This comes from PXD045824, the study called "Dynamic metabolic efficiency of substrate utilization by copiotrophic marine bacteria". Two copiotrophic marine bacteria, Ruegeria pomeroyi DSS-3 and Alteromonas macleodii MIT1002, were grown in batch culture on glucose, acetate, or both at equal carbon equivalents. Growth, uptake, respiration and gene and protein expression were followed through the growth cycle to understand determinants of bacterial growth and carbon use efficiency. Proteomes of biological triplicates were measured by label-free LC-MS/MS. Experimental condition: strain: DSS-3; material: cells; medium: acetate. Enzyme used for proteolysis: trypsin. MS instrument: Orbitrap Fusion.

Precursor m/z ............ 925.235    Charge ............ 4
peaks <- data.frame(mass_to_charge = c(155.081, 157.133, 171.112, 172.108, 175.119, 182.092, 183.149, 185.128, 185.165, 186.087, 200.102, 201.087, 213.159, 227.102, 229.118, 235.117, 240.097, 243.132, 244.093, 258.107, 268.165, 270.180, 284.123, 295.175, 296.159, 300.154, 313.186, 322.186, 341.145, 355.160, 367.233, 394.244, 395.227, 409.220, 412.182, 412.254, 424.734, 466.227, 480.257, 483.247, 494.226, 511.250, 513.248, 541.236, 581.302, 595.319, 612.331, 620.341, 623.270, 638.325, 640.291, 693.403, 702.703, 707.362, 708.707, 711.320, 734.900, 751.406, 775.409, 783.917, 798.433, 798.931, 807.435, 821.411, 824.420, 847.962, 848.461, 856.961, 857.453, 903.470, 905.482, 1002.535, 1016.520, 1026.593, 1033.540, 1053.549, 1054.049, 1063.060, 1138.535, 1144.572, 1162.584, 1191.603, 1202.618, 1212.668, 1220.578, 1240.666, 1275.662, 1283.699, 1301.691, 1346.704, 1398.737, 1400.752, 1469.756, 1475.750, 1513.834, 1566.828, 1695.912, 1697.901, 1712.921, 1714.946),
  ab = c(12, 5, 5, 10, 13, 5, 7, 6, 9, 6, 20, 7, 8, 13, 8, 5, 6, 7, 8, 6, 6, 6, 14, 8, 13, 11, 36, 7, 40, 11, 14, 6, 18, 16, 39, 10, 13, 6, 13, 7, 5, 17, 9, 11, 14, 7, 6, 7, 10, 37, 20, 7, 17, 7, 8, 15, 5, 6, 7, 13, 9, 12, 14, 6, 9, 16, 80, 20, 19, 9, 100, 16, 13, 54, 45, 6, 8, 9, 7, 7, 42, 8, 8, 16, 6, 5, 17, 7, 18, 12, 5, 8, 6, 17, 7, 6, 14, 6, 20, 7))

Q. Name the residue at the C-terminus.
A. Arginine, symbol R.

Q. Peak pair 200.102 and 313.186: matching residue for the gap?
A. The residue matching the gap of 113.084 is leucine or isoleucine (L/I), residue mass 113.084.

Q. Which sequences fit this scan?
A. QALVAEVPHLAQIDQVPENAVEALEQGPLGTASFR
P(correct): 0.99

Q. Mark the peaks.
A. y1 175.119; y2 322.186; y3 409.220; y4 480.257; y5 581.302; y6 638.325; y7 751.406; y8 848.461; y8++ 424.734; y9 905.482; y10 1033.540; y11 1162.584; y12 1275.662; y13 1346.704; y14 1475.750; b2 200.102; b3 313.186; b4 412.254; b6 612.331; b15++ 807.435; b16 1712.921; b16++ 856.961; y10-NH3 1016.520; y11-H2O 1144.572; b2-H2O 182.092; b3-H2O 295.175; b3-NH3 296.159; b4-H2O 394.244; b4-NH3 395.227; b12-NH3 1240.666; b12-H2O++ 620.341; b15-H2O++ 798.433; b16-NH3 1695.912; b16-H2O++ 847.962; b20-H2O++ 1053.549; b20-NH3++ 1054.049; a2 172.108; internal GP 155.081; internal AL-CO 157.133; internal VA 171.112; internal AL 185.128; internal LV-CO 185.165; internal NA 186.087; internal AE 201.087; internal LV 213.159; internal PE 227.102; internal EV 229.118; internal PH 235.117; internal EQ-H2O 240.097; internal LE 243.132; internal DQ 244.093; internal EQ 258.107; internal GPL 268.165; internal VAE 300.154; internal PEN 341.145; internal PENA 412.182; internal PENAV 511.250; internal PENAVE 640.291; b15-H2O++ iso1 798.931

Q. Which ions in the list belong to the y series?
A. y1, y2, y3, y4, y5, y6, y7, y8, y9, y10, y11, y12, y13 and y14.

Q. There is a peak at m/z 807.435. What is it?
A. The m/z 807.435 peak is b15++, meaning the first 15 residues (QALVAEVPHLAQIDQ), charge 2+.

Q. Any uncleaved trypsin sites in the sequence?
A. There are none.